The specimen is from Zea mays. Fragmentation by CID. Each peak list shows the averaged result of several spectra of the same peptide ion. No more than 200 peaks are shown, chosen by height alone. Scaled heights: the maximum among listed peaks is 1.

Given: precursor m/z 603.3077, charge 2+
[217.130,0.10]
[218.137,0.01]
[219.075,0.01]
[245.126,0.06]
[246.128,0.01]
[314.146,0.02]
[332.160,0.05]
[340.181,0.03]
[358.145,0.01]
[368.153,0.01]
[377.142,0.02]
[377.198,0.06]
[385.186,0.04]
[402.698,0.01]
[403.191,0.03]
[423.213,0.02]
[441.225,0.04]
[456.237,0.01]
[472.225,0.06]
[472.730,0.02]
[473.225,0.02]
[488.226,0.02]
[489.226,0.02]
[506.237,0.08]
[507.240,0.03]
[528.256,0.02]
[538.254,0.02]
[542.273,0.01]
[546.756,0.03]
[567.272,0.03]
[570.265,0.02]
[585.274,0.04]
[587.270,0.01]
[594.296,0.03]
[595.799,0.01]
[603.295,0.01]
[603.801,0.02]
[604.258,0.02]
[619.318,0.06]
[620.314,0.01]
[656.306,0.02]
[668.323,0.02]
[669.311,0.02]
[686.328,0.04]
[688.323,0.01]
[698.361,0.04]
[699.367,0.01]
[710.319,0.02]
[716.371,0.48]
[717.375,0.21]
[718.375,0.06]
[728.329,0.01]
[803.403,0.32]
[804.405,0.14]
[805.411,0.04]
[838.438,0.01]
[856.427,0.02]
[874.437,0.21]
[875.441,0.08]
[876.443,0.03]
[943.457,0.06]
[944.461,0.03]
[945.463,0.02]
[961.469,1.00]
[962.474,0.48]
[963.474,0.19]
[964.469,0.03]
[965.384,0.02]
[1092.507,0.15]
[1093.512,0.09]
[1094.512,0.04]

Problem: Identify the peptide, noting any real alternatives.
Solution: LMSASPIETEK
Estimated confidence: 0.99

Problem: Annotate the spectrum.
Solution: 377.20 y3 | 506.24 y4 | 619.32 y5 | 716.37 y6 | 803.40 y7 | 874.44 y8 | 961.47 y9 | 1092.51 y10 | 546.76 y10++ | 245.13 b2 | 332.16 b3 | 403.19 b4 | 587.27 b6 | 488.23 y4-H2O | 698.36 y6-H2O | 856.43 y8-H2O | 943.46 y9-H2O | 314.15 b3-H2O | 385.19 b4-H2O | 217.13 a2 | 594.30 precursor-H2O++ | 603.30 precursor++ | 219.08 int MS | 340.18 int PIE | 377.14 int MSAS | 441.23 int PIET | 570.27 int PIETE | 218.14 a2 isotope | 246.13 b2 isotope | 507.24 y4 isotope | 603.80 precursor++ isotope | 620.31 y5 isotope | 699.37 y6-H2O isotope | 717.38 y6 isotope | 718.38 y6 2nd isotope | 804.41 y7 isotope | 805.41 y7 2nd isotope | 875.44 y8 isotope | 876.44 y8 2nd isotope | 944.46 y9-H2O isotope | 945.46 y9-H2O 2nd isotope | 962.47 y9 isotope | 963.47 y9 2nd isotope | 964.47 y9 3rd isotope | 1093.51 y10 isotope | 1094.51 y10 2nd isotope